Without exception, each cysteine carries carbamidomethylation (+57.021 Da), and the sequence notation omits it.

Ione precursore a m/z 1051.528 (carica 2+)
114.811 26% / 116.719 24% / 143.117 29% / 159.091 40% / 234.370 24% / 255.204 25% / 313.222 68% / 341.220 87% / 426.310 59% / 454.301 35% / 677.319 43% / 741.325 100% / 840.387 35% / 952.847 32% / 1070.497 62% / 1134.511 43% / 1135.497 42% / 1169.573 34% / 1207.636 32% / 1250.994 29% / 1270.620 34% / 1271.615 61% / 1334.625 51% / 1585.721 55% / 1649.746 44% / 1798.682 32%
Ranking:
1. IGLGIWQTVFM[+15.9949]VGFGDM[+15.9949]AK (strong)
Modified residues: oxidation on M11 and oxidation on M17 | Formula: C97H148N22O26S2 | Intensity explained: 59% | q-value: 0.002
Peaks accounted for: 143.117 (a2), 159.091 (imm W), 313.222 (a4), 341.220 (b4), 426.310 (a5), 454.301 (b5), 741.325 (y7), 840.387 (y8), 1070.497 (y10-CH4SO), 1134.511 (y10), 1169.573 (y11-CH4SO), 1270.620 (y12-CH4SO), 1334.625 (y12)

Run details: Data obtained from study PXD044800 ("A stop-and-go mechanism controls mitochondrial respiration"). Species of origin: Saccharomyces cerevisiae. Sample details: material: mitochondria. Cleavage enzyme: trypsin. For these measurements the instrument was Orbitrap Exploris 480.